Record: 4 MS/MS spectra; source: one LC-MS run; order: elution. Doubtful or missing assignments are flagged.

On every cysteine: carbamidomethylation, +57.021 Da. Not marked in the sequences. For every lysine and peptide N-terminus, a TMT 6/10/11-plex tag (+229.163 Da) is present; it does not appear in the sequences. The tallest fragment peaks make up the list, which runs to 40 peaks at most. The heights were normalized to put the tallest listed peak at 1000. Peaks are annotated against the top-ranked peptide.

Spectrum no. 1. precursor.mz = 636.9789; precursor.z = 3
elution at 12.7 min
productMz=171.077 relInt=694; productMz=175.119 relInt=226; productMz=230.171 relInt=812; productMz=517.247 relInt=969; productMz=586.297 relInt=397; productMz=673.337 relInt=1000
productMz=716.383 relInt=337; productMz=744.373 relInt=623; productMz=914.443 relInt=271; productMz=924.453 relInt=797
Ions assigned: b5 (673.337); b3 (517.247); intact tag (230.171); y10 (924.453); internal-P(ox)G (171.077); b6 (744.373); y6 (586.297); a6 (716.383); b8 (914.443); y1 (175.119)
Putative peptide: DGDVGAP(ox)GAP(ox)GPAGPAGER (prob. 35%)
Measured neutral mass: 1907.915 Da

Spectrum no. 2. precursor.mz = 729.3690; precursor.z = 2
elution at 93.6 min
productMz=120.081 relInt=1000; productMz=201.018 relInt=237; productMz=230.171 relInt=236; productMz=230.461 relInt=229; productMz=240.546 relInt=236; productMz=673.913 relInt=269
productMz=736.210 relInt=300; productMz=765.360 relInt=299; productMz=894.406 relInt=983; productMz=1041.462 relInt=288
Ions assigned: immonium F (120.081); b6 (894.406); b5 (765.360); b7 (1041.462); intact tag (230.171)
Putative peptide: FESGDEFLVSV (prob. 80%)
Measured neutral mass: 1456.723 Da

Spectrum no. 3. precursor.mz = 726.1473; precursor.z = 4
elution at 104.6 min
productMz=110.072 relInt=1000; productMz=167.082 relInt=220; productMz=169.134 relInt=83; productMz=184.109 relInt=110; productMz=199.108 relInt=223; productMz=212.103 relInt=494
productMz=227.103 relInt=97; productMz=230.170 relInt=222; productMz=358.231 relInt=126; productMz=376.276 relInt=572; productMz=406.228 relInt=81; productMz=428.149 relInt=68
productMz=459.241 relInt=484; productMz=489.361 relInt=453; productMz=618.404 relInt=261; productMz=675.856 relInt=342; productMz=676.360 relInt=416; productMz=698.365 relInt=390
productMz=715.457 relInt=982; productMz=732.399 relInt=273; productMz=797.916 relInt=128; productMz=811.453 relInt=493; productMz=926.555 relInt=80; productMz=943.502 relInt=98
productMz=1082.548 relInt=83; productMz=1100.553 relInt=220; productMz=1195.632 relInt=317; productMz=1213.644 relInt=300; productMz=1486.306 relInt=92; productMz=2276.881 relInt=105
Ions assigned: immonium H (110.072); y4 (715.457); y1 (376.276); internal-PN (212.103); b6 (811.453); b2 (459.241); y2 (489.361); b11^2+ isotope (676.360); b5 (698.365); b11^2+ (675.856); b10-18 (1195.632); b10 (1213.644); b12^2+ (732.399); y3 (618.404); internal-PE-28 (199.108); intact tag (230.170); b9 (1100.553); b13^2+ (797.916); y4^2+ (358.231); internal-PN-28 (184.109); internal-PE (227.103); b9-18 (1082.548); y6 (926.555)
Putative peptide: NDPAALMASLHLMPSPVPNPEIK via the M+1 peak (prob. 99%)
PTMs: only the fixed ones | Protein match: Retinal dehydrogenase 2 (aldh1a2, Q90XS8) | Measured neutral mass: 2900.560 Da (M+1 peak)

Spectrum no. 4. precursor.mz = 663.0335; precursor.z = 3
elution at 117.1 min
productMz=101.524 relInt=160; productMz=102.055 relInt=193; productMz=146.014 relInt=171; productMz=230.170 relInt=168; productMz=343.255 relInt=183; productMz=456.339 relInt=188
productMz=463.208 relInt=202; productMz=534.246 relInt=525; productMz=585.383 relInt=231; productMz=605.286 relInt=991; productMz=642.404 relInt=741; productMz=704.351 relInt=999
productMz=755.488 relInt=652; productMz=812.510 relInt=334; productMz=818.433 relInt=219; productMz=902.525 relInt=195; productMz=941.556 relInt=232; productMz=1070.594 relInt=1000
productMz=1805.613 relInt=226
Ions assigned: b8 (1070.594); y7 (704.351); y6 (605.286); b4 (642.404); b5 (755.488); y5 (534.246); b6 (812.510); b7 (941.556); b3 (585.383); y4 (463.208); immonium E (102.055); b2 (456.339); b1 (343.255); intact tag (230.170)
Putative peptide: LIEGLGEEVIVAAACGR via the M+1 peak (prob. 99%)
PTMs: only the fixed ones | Protein match: Protein RCC2 homolog (rcc2, Q6NYE2) | Measured neutral mass: 1986.079 Da (M+1 peak)

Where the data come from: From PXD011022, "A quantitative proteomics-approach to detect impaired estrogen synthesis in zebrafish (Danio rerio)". The material is from Danio rerio. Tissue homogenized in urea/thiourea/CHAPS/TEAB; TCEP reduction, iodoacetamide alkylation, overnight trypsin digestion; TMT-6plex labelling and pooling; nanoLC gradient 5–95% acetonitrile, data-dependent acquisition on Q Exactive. Sample conditions: material: testis; time: 21 days exposure. The protease here was trypsin. MS/MS acquired on Q Exactive.